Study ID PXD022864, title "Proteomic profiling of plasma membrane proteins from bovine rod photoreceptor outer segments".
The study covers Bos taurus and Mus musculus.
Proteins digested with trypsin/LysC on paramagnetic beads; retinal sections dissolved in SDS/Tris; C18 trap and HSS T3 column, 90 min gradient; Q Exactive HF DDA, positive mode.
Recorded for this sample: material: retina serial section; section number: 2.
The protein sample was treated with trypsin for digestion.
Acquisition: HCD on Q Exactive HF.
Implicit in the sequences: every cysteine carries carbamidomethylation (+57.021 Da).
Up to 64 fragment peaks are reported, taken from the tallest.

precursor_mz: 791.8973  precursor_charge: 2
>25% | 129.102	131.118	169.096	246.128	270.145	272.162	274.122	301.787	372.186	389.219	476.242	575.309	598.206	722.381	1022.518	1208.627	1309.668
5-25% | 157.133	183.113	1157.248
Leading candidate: LCTSVTQAFVSAGNK
Assignment confidence: 0.99
Chemical formula: C67H111N19O23S | Precursor mass error: -1.3 ppm | Matched intensity: 66% | Protein match: Oxygen-regulated protein 1 (Rp1, P56716) | Residues: 1827-1841 | Organism: Mus musculus | Observed mass: 1581.780 Da
Interpreted peaks: 129.102 y1-H2O | 246.128 a2 | 274.122 b2 | 372.186 y4-NH3 | 389.219 y4 | 476.242 y5 | 575.309 y6 | 722.381 y7 | 1022.518 y10 | 1208.627 y12 | 1309.668 y13